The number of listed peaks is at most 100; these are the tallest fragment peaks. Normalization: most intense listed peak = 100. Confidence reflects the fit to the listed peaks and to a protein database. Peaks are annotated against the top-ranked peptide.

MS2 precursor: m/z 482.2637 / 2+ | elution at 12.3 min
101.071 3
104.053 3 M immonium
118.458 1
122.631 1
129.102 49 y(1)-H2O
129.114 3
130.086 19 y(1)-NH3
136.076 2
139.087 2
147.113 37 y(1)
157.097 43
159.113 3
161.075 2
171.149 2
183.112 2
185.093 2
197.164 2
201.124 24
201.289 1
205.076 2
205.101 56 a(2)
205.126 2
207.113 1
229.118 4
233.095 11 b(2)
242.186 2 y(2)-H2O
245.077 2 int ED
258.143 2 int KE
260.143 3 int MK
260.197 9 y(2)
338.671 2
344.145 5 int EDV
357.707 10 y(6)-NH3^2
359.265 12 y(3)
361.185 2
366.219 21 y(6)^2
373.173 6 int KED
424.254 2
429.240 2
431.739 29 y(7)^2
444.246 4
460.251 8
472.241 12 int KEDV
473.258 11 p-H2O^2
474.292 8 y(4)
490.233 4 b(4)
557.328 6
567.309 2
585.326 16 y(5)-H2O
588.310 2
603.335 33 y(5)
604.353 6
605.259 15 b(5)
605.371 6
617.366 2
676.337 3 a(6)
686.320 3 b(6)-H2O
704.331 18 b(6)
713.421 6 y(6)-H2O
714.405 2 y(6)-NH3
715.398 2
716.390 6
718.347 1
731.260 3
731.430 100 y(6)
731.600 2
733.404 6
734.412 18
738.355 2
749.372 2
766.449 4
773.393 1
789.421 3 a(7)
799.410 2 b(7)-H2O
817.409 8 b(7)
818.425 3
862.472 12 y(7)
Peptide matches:
- TMKEDVLK [high, 99%]
Modified residues: none
Precursor mass error: +2.3 ppm
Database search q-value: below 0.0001
Protein: Two component transcriptional regulator, winged helix family (Celly_3283, F0RF83)
Species: Cellulophaga lytica

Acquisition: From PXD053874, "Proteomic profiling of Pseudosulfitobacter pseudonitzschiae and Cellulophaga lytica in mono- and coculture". The study covers Cellulophaga lytica and Pseudosulfitobacter pseudonitzschiae. Peptides were generated by digestion with trypsin. Instrument = Orbitrap Exploris 480; fragmentation = HCD.